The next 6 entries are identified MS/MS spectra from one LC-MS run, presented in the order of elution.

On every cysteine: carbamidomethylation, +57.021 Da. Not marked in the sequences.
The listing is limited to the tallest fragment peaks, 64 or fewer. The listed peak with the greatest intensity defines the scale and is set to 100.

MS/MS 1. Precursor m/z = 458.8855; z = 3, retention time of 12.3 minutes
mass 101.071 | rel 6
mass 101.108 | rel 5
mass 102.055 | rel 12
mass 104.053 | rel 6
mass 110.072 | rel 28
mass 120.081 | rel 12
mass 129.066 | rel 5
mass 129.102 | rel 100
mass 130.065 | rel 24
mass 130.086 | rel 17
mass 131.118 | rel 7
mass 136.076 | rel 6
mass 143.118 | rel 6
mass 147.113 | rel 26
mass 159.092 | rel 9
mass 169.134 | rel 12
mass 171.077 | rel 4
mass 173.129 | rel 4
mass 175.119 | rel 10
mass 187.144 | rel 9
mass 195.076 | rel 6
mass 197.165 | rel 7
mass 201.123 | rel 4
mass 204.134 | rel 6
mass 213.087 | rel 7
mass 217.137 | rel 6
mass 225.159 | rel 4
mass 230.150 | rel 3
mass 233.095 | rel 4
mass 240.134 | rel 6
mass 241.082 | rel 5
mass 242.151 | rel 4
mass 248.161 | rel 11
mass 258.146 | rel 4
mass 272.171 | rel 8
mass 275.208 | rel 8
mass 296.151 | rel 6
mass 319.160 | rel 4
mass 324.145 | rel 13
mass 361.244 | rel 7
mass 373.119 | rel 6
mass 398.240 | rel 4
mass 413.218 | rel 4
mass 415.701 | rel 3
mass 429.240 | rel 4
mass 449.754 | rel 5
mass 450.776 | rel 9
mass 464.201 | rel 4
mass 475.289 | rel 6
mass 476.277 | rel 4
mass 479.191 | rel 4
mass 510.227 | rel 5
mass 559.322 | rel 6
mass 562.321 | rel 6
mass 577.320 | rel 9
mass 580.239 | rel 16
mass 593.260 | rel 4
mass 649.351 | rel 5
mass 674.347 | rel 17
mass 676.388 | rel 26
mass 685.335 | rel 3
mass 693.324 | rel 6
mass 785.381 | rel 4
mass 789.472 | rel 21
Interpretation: HWWTDSSAEKK
Confidence in the match: confident
Assigned peaks: 101.108 = imm(K); 102.055 = imm(E); 110.072 = imm(H); 129.102 = y1-H2O+; 130.086 = y1-NH3+; 147.113 = y1+; 159.092 = imm(W); 275.208 = y2+; 296.151 = a2+; 324.145 = b2+; 475.289 = y4+; 510.227 = b3+; 562.321 = y5+; 593.260 = b4-H2O+; 649.351 = y6+

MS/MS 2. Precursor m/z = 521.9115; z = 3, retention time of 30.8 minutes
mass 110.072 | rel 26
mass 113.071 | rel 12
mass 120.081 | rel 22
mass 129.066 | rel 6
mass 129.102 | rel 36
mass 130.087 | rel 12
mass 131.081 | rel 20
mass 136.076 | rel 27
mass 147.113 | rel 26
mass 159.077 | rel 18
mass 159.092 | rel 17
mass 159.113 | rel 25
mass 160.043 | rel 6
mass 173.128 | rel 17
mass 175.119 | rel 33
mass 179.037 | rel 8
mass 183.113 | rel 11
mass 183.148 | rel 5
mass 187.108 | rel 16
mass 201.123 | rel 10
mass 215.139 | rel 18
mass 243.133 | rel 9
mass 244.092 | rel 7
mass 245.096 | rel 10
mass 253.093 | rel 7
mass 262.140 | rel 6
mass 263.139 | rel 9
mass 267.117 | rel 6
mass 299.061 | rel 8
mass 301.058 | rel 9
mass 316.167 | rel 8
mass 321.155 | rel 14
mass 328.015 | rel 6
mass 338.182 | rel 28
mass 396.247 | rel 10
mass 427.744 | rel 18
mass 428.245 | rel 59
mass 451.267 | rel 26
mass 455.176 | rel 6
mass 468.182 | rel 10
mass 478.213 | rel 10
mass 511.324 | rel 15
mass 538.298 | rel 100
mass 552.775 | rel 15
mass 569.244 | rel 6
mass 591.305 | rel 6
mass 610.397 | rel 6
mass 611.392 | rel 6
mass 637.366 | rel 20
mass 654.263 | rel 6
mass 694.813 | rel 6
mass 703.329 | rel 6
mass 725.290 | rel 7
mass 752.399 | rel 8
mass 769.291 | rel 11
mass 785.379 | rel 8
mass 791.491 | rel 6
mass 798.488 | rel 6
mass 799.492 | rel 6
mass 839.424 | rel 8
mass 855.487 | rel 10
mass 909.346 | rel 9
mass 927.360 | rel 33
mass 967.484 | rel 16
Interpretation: GTWDHGASDVSLYR
Confidence in the match: confident
Assigned peaks: 110.072 = imm(H); 129.066 = int. GA; 131.081 = a2+; 136.076 = imm(Y); 159.077 = b2+; 159.092 = imm(W); 159.113 = int. VS-CO; 173.128 = int. SL-CO; 175.119 = y1+; 183.113 = int. SL-H2O; 187.108 = int. VS; 201.123 = int. SL; 253.093 = int. DH; 321.155 = y2-NH3+; 338.182 = y2+; 451.267 = y3+; 455.176 = b9-H2O++; 538.298 = y4+; 552.775 = y10++; 637.366 = y5+; 654.263 = b6+; 694.813 = y12-NH3++; 703.329 = y12++; 752.399 = y6+; 839.424 = y7+; 909.346 = b9-H2O+; 927.360 = b9+; 967.484 = y9+

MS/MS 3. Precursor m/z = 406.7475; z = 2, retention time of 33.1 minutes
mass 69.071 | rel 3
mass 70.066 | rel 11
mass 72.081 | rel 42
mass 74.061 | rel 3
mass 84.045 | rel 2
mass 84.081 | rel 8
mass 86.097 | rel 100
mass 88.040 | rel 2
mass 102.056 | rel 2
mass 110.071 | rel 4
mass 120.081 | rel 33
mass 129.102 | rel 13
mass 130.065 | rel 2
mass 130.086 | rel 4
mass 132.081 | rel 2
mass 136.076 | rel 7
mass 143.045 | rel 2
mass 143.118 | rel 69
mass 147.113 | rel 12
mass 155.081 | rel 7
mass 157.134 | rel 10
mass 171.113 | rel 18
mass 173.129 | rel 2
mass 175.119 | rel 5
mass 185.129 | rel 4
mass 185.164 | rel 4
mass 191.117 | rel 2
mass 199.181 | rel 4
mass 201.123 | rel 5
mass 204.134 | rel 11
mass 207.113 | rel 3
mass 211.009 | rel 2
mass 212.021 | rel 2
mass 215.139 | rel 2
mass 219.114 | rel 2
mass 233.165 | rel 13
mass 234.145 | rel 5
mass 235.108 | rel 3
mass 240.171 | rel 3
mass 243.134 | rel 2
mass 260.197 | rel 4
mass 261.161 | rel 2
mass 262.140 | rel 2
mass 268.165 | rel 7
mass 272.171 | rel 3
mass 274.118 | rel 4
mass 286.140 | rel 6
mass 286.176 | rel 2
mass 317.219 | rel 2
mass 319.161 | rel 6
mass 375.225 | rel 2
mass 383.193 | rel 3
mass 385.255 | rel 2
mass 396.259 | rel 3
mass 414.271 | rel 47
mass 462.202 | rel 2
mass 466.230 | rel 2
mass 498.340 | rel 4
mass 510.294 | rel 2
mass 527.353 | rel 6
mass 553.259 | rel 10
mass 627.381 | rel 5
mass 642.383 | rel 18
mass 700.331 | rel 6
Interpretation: AVDIPGLK
Confidence in the match: confident
Assigned peaks: 70.066 = imm(P); 72.081 = imm(V); 84.081 = imm(K-NH3); 86.097 = imm(L/I); 88.040 = imm(D); 129.102 = y1-H2O+; 130.086 = y1-NH3+; 143.118 = a2+; 147.113 = y1+; 155.081 = int. PG; 171.113 = b2+; 260.197 = y2+; 268.165 = int. IPG; 286.140 = b3+; 317.219 = y3+; 383.193 = int. DIPG; 396.259 = y4-H2O+; 414.271 = y4+; 527.353 = y5+; 642.383 = y6+

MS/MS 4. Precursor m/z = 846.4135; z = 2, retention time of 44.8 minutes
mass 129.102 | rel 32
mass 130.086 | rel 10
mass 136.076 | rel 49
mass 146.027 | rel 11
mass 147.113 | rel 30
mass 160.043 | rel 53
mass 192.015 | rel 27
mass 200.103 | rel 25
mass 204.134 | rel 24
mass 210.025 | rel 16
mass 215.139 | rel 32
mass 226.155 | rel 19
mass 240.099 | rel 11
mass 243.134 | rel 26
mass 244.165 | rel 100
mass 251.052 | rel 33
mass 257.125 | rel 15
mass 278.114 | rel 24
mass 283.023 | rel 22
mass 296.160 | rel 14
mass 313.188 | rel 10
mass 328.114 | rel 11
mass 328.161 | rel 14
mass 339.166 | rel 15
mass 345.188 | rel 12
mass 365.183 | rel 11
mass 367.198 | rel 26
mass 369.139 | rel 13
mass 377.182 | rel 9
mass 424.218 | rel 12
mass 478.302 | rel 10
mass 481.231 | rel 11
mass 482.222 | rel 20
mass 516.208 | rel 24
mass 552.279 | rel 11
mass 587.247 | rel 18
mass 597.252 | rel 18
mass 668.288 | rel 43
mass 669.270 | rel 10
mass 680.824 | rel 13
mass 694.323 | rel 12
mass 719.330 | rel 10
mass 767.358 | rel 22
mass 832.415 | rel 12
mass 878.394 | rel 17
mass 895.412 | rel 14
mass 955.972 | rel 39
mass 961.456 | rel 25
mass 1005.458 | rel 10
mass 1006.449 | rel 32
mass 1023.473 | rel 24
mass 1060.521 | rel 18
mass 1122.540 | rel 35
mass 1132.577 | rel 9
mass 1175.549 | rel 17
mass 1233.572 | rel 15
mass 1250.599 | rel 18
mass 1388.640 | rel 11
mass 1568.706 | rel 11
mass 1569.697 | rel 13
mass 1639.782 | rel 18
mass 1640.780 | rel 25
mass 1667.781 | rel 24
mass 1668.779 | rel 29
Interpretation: ELAQQVQQVADDYGK
Confidence in the match: confident
Assigned peaks: 129.102 = y1-H2O+; 130.086 = y1-NH3+; 136.076 = imm(Y); 147.113 = y1+; 204.134 = y2+; 215.139 = a2+; 243.134 = b2+; 296.160 = b3-H2O+; 313.188 = int. LAQ; 328.161 = int. AQQ; 367.198 = y3+; 424.218 = b4-H2O+; 482.222 = y4+; 552.279 = b5-H2O+; 597.252 = y5+; 668.288 = y6+; 680.824 = y12-H2O++; 767.358 = y7+; 878.394 = y8-NH3+; 895.412 = y8+; 1005.458 = y9-H2O+; 1006.449 = y9-NH3+; 1023.473 = y9+; 1122.540 = y10+; 1233.572 = y11-NH3+; 1250.599 = y11+

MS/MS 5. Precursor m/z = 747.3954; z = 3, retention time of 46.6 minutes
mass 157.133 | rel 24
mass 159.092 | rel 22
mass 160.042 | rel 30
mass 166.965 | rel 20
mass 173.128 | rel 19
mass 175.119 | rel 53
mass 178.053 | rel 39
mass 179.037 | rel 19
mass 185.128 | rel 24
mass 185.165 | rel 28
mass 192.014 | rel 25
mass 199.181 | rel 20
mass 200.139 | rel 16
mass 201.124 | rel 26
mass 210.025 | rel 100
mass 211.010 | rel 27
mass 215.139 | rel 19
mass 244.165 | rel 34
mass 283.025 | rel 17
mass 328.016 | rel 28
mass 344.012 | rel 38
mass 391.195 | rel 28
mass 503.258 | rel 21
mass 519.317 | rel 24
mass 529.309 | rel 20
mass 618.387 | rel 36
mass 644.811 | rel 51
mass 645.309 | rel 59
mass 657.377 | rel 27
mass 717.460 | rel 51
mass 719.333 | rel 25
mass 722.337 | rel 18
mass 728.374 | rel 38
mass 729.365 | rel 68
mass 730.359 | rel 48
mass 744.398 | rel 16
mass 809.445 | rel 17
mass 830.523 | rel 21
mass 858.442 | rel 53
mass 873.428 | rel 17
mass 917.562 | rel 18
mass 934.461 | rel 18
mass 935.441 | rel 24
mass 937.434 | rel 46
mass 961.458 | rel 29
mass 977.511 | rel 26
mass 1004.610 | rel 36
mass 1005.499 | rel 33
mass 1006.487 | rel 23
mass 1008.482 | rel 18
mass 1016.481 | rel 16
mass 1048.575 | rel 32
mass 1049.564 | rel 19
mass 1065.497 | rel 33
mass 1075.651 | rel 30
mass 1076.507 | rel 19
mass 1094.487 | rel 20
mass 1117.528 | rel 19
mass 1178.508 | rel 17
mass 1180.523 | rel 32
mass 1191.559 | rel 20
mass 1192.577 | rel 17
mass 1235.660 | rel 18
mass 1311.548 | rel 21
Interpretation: RTGTLQSNFCASSLVVTATVK
Confidence in the match: confident
Assigned peaks: 201.124 = y4-NH3++; 503.258 = b9++; 519.317 = y5+; 529.309 = b5+; 618.387 = y6+; 657.377 = b6+; 717.460 = y7+; 744.398 = b7+; 830.523 = y8+; 858.442 = b8+; 917.562 = y9+; 977.511 = a9+; 1004.610 = y10+; 1005.499 = b9+; 1075.651 = y11+; 1235.660 = y12+

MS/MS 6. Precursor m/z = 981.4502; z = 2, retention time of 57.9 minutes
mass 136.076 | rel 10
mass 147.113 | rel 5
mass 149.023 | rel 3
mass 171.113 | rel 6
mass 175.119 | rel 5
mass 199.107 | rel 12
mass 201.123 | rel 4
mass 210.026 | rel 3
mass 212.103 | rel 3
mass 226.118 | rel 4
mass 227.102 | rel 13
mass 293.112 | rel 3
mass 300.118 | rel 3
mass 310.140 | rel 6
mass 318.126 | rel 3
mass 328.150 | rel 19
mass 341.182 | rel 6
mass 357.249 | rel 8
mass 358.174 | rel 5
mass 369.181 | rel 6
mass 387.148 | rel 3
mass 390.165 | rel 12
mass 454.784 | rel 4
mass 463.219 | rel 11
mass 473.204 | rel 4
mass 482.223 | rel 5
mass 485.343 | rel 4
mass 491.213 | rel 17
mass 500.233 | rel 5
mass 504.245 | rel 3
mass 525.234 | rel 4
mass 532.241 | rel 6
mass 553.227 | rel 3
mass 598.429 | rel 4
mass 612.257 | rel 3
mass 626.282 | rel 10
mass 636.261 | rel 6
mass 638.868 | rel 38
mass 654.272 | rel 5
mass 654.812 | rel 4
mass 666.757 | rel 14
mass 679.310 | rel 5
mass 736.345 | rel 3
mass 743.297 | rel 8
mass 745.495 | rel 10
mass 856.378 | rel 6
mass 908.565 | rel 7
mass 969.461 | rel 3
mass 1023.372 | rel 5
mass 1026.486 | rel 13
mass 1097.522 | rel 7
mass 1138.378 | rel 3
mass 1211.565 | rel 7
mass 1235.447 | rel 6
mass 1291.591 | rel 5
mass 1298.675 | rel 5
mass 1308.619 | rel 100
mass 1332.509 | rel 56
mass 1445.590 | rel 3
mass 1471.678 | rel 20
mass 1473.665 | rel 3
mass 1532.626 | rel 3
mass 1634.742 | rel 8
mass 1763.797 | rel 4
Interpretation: TPEYYPNAGLIMNYCR
Confidence in the match: confident
Assigned peaks: 136.076 = imm(Y); 171.113 = a2+; 175.119 = y1+; 199.107 = b2+; 212.103 = int. PN; 227.102 = int. PE; 293.112 = int. EY; 310.140 = b3-H2O+; 318.126 = y2-NH3+; 328.150 = b3+; 390.165 = int. PEY; 463.219 = a4+; 473.204 = b4-H2O+; 491.213 = b4+; 553.227 = int. PEYY; 612.257 = y4+; 626.282 = a5+; 636.261 = b5-H2O+; 654.272 = b5+; 654.812 = y11++; 736.345 = y12++; 743.297 = y5+; 856.378 = y6+; 969.461 = y7+; 1026.486 = y8+; 1097.522 = y9+; 1211.565 = y10+; 1291.591 = y11-NH3+; 1308.619 = y11+; 1471.678 = y12+; 1634.742 = y13+; 1763.797 = y14+

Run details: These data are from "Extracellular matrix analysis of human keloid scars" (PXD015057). This sample is of Homo sapiens origin. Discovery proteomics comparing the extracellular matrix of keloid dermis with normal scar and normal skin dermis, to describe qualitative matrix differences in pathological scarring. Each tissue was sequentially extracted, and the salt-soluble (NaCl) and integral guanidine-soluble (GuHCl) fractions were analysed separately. Sample details: material: dermis (de-epithelialized skin); extract: 0.5 M sodium chloride (loosely bound ECM fraction). The digestion used trypsin. Measurements were performed with Q Exactive as the instrument.